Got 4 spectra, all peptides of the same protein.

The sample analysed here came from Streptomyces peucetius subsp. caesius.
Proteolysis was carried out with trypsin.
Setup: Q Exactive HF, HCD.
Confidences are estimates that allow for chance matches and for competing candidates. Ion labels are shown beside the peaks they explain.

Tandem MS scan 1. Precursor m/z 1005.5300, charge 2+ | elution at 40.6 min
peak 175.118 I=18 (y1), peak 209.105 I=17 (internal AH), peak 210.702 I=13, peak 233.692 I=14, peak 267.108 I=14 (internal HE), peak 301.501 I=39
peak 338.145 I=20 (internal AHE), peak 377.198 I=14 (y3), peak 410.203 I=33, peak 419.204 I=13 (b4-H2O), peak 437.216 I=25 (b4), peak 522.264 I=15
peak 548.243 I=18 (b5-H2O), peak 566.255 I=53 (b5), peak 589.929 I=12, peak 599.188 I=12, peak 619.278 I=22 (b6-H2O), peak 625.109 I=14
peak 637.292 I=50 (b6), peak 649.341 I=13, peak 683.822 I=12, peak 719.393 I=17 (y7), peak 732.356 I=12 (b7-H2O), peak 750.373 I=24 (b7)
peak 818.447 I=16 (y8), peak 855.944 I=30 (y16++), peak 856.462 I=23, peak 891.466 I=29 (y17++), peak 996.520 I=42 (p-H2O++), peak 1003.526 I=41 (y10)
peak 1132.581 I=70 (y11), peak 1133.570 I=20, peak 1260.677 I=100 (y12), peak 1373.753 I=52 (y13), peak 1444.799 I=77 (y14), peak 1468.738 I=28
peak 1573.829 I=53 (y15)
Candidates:
1. EVAHEAIKENAVASALAMR	firm, 99%

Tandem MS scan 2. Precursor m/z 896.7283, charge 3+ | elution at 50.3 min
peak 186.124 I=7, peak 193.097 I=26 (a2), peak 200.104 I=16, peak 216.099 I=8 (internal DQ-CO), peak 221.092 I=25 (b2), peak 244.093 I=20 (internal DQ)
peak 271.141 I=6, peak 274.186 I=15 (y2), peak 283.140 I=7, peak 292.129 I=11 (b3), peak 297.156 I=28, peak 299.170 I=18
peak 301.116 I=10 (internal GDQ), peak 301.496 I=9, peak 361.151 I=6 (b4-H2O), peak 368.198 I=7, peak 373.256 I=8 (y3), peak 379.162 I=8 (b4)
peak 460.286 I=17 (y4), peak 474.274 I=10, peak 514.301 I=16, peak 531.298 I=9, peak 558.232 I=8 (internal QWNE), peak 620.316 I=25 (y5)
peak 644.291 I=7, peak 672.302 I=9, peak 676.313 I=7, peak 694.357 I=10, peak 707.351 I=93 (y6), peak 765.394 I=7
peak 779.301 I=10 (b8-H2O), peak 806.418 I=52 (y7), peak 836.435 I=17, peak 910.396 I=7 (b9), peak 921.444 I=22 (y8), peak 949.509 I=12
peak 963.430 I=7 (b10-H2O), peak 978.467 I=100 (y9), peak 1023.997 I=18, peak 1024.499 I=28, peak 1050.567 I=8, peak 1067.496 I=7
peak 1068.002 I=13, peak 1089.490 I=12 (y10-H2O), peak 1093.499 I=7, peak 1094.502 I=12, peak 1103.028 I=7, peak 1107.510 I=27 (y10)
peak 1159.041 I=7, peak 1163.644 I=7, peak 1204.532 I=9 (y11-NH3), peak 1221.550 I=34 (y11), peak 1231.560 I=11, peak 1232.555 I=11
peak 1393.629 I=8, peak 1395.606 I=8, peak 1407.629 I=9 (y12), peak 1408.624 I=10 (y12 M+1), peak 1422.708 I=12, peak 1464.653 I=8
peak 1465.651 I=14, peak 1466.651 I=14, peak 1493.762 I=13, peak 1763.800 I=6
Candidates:
1. GYASMTGELAGDQWNEGDVSC(cam)SVVR	firm, 99%
Looks chimeric with: VAQAGSDLTLAAYGPMVK/2 at m/z 896.47, with 299.170 = b3, 474.274 = y4, 531.298 = y5, 694.357 = y6, 765.394 = y7, 836.435 = y8, 1050.567 = y10, 1163.644 = y11, 1493.762 = y15

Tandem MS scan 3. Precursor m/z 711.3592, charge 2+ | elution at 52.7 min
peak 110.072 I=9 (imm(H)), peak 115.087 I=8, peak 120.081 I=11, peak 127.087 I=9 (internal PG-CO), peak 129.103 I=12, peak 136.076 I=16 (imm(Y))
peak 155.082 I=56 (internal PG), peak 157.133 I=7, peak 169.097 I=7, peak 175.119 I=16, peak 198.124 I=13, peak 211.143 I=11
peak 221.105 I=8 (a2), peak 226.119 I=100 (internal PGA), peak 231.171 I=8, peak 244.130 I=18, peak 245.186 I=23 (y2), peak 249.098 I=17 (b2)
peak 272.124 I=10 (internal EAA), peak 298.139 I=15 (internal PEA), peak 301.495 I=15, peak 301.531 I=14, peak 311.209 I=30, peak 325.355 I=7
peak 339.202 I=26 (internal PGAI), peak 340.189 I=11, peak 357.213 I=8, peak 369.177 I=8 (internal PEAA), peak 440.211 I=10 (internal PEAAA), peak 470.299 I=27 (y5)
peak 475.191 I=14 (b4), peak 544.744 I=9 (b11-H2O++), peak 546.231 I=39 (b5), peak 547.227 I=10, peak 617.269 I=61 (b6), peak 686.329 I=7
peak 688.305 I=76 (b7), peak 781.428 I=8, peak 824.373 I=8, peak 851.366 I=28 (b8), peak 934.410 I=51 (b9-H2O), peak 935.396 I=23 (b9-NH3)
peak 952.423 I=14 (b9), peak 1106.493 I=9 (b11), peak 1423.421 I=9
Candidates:
1. (pyro)-QHPEAAAYTPGAIL	firm, 99%

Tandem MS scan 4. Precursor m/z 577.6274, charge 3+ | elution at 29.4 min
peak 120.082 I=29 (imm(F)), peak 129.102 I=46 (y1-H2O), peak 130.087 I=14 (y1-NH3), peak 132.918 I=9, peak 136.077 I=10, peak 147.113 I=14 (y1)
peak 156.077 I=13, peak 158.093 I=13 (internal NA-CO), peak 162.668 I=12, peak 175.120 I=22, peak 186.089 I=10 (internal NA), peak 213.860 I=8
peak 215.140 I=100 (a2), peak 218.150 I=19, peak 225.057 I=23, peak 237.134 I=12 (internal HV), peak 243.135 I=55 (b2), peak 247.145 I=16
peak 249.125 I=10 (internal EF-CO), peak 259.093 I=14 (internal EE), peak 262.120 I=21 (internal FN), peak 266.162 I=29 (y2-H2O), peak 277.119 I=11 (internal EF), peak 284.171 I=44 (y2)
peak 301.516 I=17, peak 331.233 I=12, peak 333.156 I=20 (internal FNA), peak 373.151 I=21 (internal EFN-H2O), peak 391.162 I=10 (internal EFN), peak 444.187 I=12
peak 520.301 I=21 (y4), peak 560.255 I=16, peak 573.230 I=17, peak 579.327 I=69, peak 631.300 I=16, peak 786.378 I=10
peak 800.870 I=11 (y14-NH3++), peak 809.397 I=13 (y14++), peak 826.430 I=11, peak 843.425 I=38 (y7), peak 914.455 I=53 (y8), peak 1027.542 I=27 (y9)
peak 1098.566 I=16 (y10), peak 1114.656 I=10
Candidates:
1. IEEFNALAGHEHVHK	firm, 99%

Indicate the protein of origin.
Adenylosuccinate lyase (purB, A0ABY6I271).

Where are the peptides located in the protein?
IEEFNALAGHEHVHK (89-103), GYASMTGELAGDQWNEGDVSCSVVR (308-332), EVAHEAIKENAVASALAMR (392-410), QHPEAAAYTPGAIL (467-480).

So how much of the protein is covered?
73/480 residues (15%).